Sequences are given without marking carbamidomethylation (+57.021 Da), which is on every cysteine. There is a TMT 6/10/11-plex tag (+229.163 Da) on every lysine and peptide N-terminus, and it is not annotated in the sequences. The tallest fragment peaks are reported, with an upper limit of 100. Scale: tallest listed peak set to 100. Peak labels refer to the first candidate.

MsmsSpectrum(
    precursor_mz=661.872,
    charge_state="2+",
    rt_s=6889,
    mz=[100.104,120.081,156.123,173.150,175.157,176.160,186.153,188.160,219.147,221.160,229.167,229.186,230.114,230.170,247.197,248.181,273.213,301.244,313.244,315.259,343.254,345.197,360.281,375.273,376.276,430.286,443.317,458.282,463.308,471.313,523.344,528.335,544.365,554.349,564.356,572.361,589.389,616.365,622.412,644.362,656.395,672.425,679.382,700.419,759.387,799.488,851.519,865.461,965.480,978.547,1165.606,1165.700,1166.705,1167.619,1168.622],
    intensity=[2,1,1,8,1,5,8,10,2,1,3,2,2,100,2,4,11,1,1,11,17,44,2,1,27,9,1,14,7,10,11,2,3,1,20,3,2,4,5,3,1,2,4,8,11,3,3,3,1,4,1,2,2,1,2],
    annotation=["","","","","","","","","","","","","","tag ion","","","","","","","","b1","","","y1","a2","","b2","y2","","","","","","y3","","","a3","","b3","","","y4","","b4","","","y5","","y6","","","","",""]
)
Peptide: DLWDTSK (99%)
Chemical formula: C54[13C]8H97N11[15N]2O18
Monoisotopic mass: 1321.7284 Da
Share of listed intensity explained: 61%
Bonds covered: 6 of 6
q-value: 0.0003
Precursor neutral mass: 1321.729 Da
Another precursor seems to contribute: LQTQVFK/2 at m/z 661.42, with b2 471.31, y2 523.34, b3 572.36, y3 622.41, b4 700.42, b5 799.49, y5 851.52

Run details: Taxonomy: Emiliania huxleyi. The proteins were cleaved with trypsin. Run on Q Exactive HF, fragmented with HCD.